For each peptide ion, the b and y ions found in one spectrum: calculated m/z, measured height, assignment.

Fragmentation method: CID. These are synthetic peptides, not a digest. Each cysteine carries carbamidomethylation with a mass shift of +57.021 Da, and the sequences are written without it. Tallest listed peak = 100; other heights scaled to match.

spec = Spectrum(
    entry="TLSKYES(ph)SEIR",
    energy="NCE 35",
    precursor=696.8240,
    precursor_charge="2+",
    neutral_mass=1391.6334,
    peakList=[(215.139,8,"b2+"),(288.203,94,"y2+"),(297.168,3,"b5++"),(302.171,12,"b3+"),(361.690,5,"b6++"),(400.663,2,"y6++"),(417.246,6,"y3+"),(430.266,20,"b4+"),(482.195,4,"y7++"),(488.705,6,"b8++"),(504.278,61,"y4+"),(546.242,29,"y8++"),(553.226,2,"b9++"),(589.758,100,"y9++"),(593.329,33,"b5+"),(609.768,5,"b10++"),(671.276,48,"y5+"),(722.372,29,"b6+"),(800.319,8,"y6+"),(889.370,8,"b7+"),(963.382,49,"y7+"),(976.402,2,"b8+"),(1091.477,5,"y8+"),(1105.445,19,"b9+"),(1178.509,19,"y9+"),(1218.529,12,"b10+")]
)

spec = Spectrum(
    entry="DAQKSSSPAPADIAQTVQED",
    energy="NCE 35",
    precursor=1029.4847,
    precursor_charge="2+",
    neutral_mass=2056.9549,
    peakList=[(315.130,2,"b3+"),(391.146,14,"y3+"),(443.225,4,"b4+"),(490.214,5,"y4+"),(530.257,7,"b5+"),(591.262,13,"y5+"),(617.289,16,"b6+"),(634.810,1,"b13++"),(670.328,3,"b14++"),(704.321,38,"b7+"),(719.321,16,"y6+"),(734.357,1,"b15++"),(784.881,5,"b16++"),(790.358,22,"y7+"),(801.374,3,"b8+"),(834.415,10,"b17++"),(872.411,72,"b9+"),(898.445,26,"b18++"),(903.442,10,"y8+"),(936.453,25,"y18++"),(962.966,58,"b19++"),(969.464,3,"b10+"),(971.971,5,"y19++"),(1018.469,4,"y9+"),(1040.501,9,"b11+"),(1089.506,1,"y10+"),(1155.528,16,"b12+"),(1186.559,100,"y11+"),(1257.596,6,"y12+"),(1268.612,39,"b13+"),(1339.649,31,"b14+"),(1354.649,81,"y13+"),(1441.681,34,"y14+"),(1467.707,26,"b15+"),(1528.713,8,"y15+"),(1568.755,11,"b16+"),(1615.745,14,"y16+"),(1667.823,43,"b17+"),(1743.840,2,"y17+")]
)

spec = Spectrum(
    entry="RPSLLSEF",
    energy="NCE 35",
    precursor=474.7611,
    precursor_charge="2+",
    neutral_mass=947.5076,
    peakList=[(166.086,40,"y1+"),(254.161,9,"b2+"),(295.129,6,"y2+"),(327.700,2,"b6++"),(382.161,19,"y3+"),(392.222,26,"b7++"),(454.277,9,"b4+"),(495.245,5,"y4+"),(567.361,41,"b5+"),(654.393,25,"b6+"),(695.361,4,"y6+"),(783.436,100,"b7+")]
)

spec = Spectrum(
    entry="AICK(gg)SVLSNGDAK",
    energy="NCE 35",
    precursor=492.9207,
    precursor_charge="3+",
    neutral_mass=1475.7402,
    peakList=[(147.113,1,"y1+"),(185.128,6,"b2+"),(218.150,4,"y2+"),(296.140,2,"y6++"),(337.668,2,"b5++"),(345.159,4,"b3+"),(352.682,13,"y7++"),(387.202,9,"b6++"),(390.198,5,"y4+"),(402.217,3,"y8++"),(443.744,100,"b7++"),(445.733,5,"y9++"),(487.260,3,"b8++"),(504.241,6,"y5+"),(544.282,4,"b9++"),(566.801,9,"y10++"),(572.793,5,"b10++"),(587.297,7,"b4+"),(591.273,27,"y6+"),(630.306,11,"b11++"),(646.817,52,"y11++"),(665.825,2,"b12++"),(674.329,5,"b5+"),(704.357,21,"y7+"),(773.397,6,"b6+"),(886.482,7,"b7+")]
)

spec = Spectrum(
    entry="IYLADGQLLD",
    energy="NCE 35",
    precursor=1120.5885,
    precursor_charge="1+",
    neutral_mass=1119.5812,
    peakList=[(390.239,1,"b3+"),(461.276,2,"b4+"),(545.293,2,"y5+"),(576.303,5,"b5+"),(633.324,1,"b6+"),(660.320,6,"y6+"),(731.357,8,"y7+"),(761.383,25,"b7+"),(844.441,13,"y8+"),(874.467,74,"b8+"),(987.551,100,"b9+"),(1007.504,1,"y9+")]
)

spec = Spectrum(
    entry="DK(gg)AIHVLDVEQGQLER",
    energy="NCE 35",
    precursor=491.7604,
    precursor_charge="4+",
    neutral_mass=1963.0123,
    peakList=[(175.119,6,"y1+"),(209.126,5,"y3++"),(215.108,2,"b3++"),(227.122,3,"b5+++"),(273.156,7,"y4++"),(297.840,3,"b7+++"),(301.666,9,"y5++"),(304.162,27,"y2+"),(340.180,2,"b5++"),(358.172,6,"b2+"),(365.696,29,"y6++"),(369.205,2,"b9+++"),(389.714,1,"b6++"),(412.219,30,"b10+++"),(417.246,66,"y3+"),(429.209,2,"b3+"),(430.217,5,"y7++"),(446.256,5,"b7++"),(454.905,62,"b11+++"),(473.912,93,"b12+++"),(479.751,14,"y8++"),(503.769,10,"b8++"),(512.611,1,"y13+++"),(516.599,18,"b13+++"),(536.290,1,"y14+++"),(537.265,1,"y9++"),(542.293,3,"b4+"),(545.304,23,"y4+"),(553.304,83,"b9++"),(554.293,38,"b14+++"),(597.307,4,"b15+++"),(602.326,57,"y5+"),(617.825,100,"b10++"),(643.341,2,"y11++"),(679.352,2,"b5+"),(681.854,35,"b11++"),(710.365,17,"b12++"),(711.870,3,"y12++"),(730.384,11,"y6+"),(774.394,12,"b13++"),(778.421,1,"b6+"),(830.936,1,"b14++"),(891.505,1,"b7+")]
)

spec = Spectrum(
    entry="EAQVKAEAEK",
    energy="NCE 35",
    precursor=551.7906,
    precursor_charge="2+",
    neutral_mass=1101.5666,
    peakList=[(329.146,44,"b3+"),(347.193,56,"y3+"),(428.214,22,"b4+"),(451.751,22,"y8++"),(476.235,22,"y4+"),(487.269,100,"y9++"),(547.272,33,"y5+"),(675.367,89,"y6+"),(756.389,33,"b7+"),(774.436,67,"y7+"),(827.426,11,"b8+"),(902.494,11,"y8+"),(956.468,22,"b9+")]
)

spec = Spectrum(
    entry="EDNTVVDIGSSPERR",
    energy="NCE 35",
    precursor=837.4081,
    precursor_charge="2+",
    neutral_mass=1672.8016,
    peakList=[(331.220,11,"y2+"),(451.246,52,"y8++"),(460.167,2,"b4+"),(508.760,2,"y9++"),(557.315,4,"y4+"),(558.294,4,"y10++"),(559.236,7,"b5+"),(644.347,2,"y5+"),(658.304,6,"b6+"),(715.373,100,"y13++"),(731.379,1,"y6+"),(773.331,18,"b7+"),(788.401,7,"y7+"),(901.485,54,"y8+"),(1016.512,1,"y9+"),(1343.596,2,"b13+"),(1499.697,4,"b14+")]
)

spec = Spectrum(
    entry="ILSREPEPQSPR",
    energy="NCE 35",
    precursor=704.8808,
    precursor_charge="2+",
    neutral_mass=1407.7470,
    peakList=[(227.175,3,"b2+"),(272.172,4,"y2+"),(314.207,1,"b3+"),(359.204,3,"y3+"),(470.309,13,"b4+"),(487.262,1,"y4+"),(548.281,3,"y9++"),(569.299,1,"b10++"),(584.315,100,"y5+"),(591.797,4,"y10++"),(599.351,23,"b5+"),(648.339,2,"y11++"),(696.404,20,"b6+"),(713.358,1,"y6+"),(810.410,57,"y7+"),(825.446,87,"b7+"),(922.499,4,"b8+"),(939.453,15,"y8+"),(1050.558,9,"b9+"),(1137.590,10,"b10+"),(1234.643,2,"b11+")]
)

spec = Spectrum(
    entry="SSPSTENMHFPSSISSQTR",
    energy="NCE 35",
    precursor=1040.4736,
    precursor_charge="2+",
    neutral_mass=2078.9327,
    peakList=[(491.257,2,"y4+"),(578.289,6,"y5+"),(691.373,2,"y6+"),(746.354,2,"y13++"),(778.405,3,"y7+"),(834.330,2,"b8+"),(861.399,4,"y15++"),(865.437,3,"y8+"),(953.418,50,"b18++"),(962.490,100,"y9+"),(971.389,17,"b9+"),(996.958,3,"y18++"),(1109.559,38,"y10+"),(1118.457,45,"b10+"),(1215.510,1,"b11+"),(1246.617,23,"y11+"),(1302.542,1,"b12+"),(1377.658,7,"y12+"),(1491.701,5,"y13+"),(1502.658,3,"b14+"),(1620.744,1,"y14+"),(1905.876,1,"y17+")]
)

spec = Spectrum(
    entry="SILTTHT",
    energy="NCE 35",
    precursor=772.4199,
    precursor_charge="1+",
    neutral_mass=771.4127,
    peakList=[(257.124,14,"y2+"),(314.207,3,"b3+"),(358.172,10,"y3+"),(415.255,2,"b4+"),(459.220,14,"y4+"),(516.303,2,"b5+"),(572.304,19,"y5+"),(653.362,100,"b6+"),(685.388,1,"y6+")]
)

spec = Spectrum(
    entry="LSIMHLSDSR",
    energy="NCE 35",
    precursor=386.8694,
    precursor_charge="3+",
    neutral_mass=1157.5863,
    peakList=[(175.119,8,"y1+"),(201.123,14,"b2+"),(262.151,17,"y2+"),(289.151,3,"y5++"),(291.657,2,"b5++"),(348.199,3,"b6++"),(357.680,15,"y6++"),(377.178,9,"y3+"),(423.200,17,"y7++"),(449.229,15,"b8++"),(464.210,3,"y4+"),(479.742,100,"y8++"),(523.258,82,"y9++"),(577.294,3,"y5+"),(582.307,2,"b5+")]
)

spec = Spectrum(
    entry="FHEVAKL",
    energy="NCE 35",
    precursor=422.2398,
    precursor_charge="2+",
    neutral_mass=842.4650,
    peakList=[(132.102,6,"y1+"),(257.126,9,"b4++"),(260.197,10,"y2+"),(285.135,100,"b2+"),(292.645,3,"b5++"),(331.234,10,"y3+"),(348.706,71,"y6++"),(356.692,15,"b6++"),(414.177,55,"b3+"),(430.302,11,"y4+"),(513.246,14,"b4+"),(559.345,93,"y5+"),(584.283,62,"b5+"),(696.404,5,"y6+"),(712.378,18,"b6+")]
)

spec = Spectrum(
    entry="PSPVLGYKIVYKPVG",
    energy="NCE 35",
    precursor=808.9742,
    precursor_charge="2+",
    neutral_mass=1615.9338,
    peakList=[(272.160,32,"y3+"),(282.145,2,"b3+"),(381.213,11,"b4+"),(400.255,12,"y4+"),(494.297,21,"b5+"),(533.818,2,"y9++"),(551.319,6,"b6+"),(562.329,1,"y10++"),(563.319,14,"y5+"),(609.350,1,"b11++"),(618.871,5,"y11++"),(662.387,13,"y6+"),(668.405,1,"y12++"),(673.398,12,"b12++"),(714.382,20,"b7+"),(716.932,37,"y13++"),(721.924,19,"b13++"),(760.448,4,"y14++"),(771.458,43,"b14++"),(775.471,14,"y7+"),(842.477,7,"b8+"),(903.566,11,"y8+"),(955.561,21,"b9+"),(1054.630,49,"b10+"),(1066.630,9,"y9+"),(1123.651,42,"y10+"),(1217.693,55,"b11+"),(1236.735,13,"y11+"),(1335.803,4,"y12+"),(1345.788,100,"b12+"),(1432.856,19,"y13+")]
)